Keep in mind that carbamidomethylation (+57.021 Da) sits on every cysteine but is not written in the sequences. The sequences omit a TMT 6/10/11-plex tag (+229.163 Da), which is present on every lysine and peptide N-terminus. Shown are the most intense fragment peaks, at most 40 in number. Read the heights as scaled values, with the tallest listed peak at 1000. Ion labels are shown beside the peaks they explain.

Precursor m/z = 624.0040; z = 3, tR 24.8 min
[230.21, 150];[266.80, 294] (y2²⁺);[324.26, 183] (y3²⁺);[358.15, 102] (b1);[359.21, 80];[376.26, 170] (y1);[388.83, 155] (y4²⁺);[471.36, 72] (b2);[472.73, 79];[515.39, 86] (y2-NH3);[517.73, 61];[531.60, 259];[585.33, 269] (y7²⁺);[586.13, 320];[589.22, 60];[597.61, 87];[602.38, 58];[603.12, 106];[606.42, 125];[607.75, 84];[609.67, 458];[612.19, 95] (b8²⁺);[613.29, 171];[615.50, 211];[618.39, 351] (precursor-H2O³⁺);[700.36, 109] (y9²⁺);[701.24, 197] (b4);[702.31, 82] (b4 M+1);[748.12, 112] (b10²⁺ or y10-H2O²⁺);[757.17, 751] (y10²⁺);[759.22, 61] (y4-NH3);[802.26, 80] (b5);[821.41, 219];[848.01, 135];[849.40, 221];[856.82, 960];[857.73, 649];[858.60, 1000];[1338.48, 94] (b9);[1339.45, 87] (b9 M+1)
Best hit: QLTETYEEDRK (0.99)
Mods: only the fixed ones
Precursor error: +0.9 ppm
Explained intensity: 38%
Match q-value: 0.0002
Taxon: Homo sapiens
Measured neutral mass: 1868.990 Da

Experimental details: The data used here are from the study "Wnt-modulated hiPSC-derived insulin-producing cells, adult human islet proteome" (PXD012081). Derived from Homo sapiens. The sample: run type: fraction series; material: hiPSC-derived pancreatic endocrine cells and adult pancreatic islets (mixed in TMT pool); extract: basic pH reversed-phase peptide fraction. Proteins were proteolysed with trypsin. The measurements used Orbitrap Fusion as the mass spectrometer and CID for fragmentation. MS2 resolution: low (0.5 m/z tolerance).